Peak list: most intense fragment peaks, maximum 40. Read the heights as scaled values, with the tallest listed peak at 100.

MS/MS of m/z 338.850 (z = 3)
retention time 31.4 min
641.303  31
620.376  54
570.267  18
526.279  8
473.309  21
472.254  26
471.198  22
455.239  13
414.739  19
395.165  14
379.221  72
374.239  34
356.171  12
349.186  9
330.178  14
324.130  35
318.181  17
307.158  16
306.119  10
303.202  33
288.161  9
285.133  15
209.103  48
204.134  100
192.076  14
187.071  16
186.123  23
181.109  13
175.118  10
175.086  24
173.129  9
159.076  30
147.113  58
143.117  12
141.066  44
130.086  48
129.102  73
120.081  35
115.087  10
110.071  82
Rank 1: ADAHFVAVGK, probability 99%
Molecular formula: C46H71N13O13 | Monoisotopic mass: 1013.5294 Da | Share of listed intensity explained: 82% | Bond coverage: 9 of 9
Ion assignments: 147.113 -> y1, 204.134 -> y2, 303.202 -> y3, 374.239 -> y4, 473.309 -> y5, 620.376 -> y6, 379.221 -> y7++, 414.739 -> y8++, 472.254 -> y9++, 187.071 -> b2, 395.165 -> b4, 641.303 -> b6, 129.102 -> y1-H2O, 130.086 -> y1-NH3, 186.123 -> y2-H2O, 159.076 -> a2, 181.109 -> internal AH-CO, 209.103 -> internal AH, 285.133 -> internal HF, 318.181 -> internal FVA, 324.130 -> internal DAH, 356.171 -> internal AHF, 455.239 -> internal AHFV, 471.198 -> internal DAHF, 110.071 -> immonium H, 120.081 -> immonium F

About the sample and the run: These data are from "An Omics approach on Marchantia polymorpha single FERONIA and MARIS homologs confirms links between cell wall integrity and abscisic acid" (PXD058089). Sample source (organism): Marchantia polymorpha. Recorded for this sample: run type: fraction series; material: thallus with rhizoids; pooled conditions: Tak-1, Tak-2, Mpfer-1, Mpmri-1; extract: strong cation exchange fractionation; fraction: SCX fraction 8. Digestion protease: trypsin. The peptide ions were fragmented by HCD; the mass spectrometer was Q Exactive Plus.